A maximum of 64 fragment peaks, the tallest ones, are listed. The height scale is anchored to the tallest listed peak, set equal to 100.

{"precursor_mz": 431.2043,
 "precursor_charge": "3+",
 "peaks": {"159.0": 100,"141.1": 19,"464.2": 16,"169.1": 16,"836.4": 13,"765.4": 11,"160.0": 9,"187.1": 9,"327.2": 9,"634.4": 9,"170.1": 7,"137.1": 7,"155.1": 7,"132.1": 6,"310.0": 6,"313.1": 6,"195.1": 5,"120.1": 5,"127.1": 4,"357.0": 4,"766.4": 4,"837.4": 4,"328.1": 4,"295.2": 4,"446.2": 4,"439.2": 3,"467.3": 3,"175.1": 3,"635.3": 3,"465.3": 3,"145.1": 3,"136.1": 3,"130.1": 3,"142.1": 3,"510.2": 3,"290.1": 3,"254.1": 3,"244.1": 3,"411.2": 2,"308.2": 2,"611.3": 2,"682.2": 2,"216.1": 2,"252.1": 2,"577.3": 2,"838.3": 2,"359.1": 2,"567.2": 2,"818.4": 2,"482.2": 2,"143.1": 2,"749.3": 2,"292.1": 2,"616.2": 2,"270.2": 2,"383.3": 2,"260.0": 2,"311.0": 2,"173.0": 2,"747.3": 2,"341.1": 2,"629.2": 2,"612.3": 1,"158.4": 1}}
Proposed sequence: DGWPAMGIHGDK(+8) [very high, 99%]
Modifications: a heavy SILAC label on K12; Mass error: +0.3 ppm; Bonds covered: 6 of 11; Source protein: Probable ATP-dependent RNA helicase DDX5 (DDX5, P17844); Position in protein: 364-375; Precursor neutral mass: 1290.591 Da
Fragment assignments:
m/z 137.1: y1-H2O
m/z 145.1: a2
m/z 159.0: W immonium
m/z 327.2: y3
m/z 446.2: y4-H2O
m/z 464.2: y4
m/z 465.3: y4 isotope
m/z 467.3: y9^2
m/z 634.4: y6
m/z 635.3: y6 isotope
m/z 765.4: y7
m/z 766.4: y7 isotope
m/z 836.4: y8
m/z 837.4: y8 isotope

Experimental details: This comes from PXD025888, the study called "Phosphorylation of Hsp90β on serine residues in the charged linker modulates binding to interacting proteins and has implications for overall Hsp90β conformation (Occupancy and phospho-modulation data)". Sample species: Homo sapiens. Source instrument: Orbitrap Fusion. Fragment masses are of low resolution, good to about 0.5 m/z.